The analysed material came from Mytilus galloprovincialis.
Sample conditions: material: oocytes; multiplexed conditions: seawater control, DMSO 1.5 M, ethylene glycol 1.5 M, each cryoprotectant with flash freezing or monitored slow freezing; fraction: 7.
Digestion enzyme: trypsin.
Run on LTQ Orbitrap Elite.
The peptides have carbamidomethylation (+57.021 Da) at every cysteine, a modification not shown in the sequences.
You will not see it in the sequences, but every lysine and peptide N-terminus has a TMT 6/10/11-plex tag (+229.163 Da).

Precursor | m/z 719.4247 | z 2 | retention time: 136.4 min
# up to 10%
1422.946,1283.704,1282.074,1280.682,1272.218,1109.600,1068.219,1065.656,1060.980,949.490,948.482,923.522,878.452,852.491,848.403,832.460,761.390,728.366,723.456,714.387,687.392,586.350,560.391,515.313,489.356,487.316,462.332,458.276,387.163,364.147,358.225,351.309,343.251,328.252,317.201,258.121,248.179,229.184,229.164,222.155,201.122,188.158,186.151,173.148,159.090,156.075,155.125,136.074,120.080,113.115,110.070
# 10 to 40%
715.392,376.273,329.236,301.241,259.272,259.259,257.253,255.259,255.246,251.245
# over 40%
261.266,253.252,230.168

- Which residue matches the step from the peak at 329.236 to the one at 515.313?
  For a gap of 186.077, the match is tryptophan (W), with residue mass 186.079.

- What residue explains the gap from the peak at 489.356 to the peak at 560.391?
  Observed difference: 71.035. Matching residue: alanine (A). Residue mass: 71.037.

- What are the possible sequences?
  VWAEYALK
Match probability: 0.99

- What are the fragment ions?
  136.074 [immonium Y]; 159.090 [immonium W]; 230.168 [intact tag]; 301.241 [a1]; 329.236 [b1]; 364.147 [int AEY]; 376.273 [y1]; 387.163 [int WAE]; 487.316 [a2]; 489.356 [y2]; 515.313 [b2]; 560.391 [y3]; 586.350 [b3]; 687.392 [a4]; 715.392 [b4]; 723.456 [y4]; 852.491 [y5]; 878.452 [b5]; 949.490 [b6]; 1109.600 [y7]

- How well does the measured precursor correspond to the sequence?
  The calculated value is m/z 719.4289, and the resulting error is -5.9 ppm.

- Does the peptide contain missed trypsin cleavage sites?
  Zero.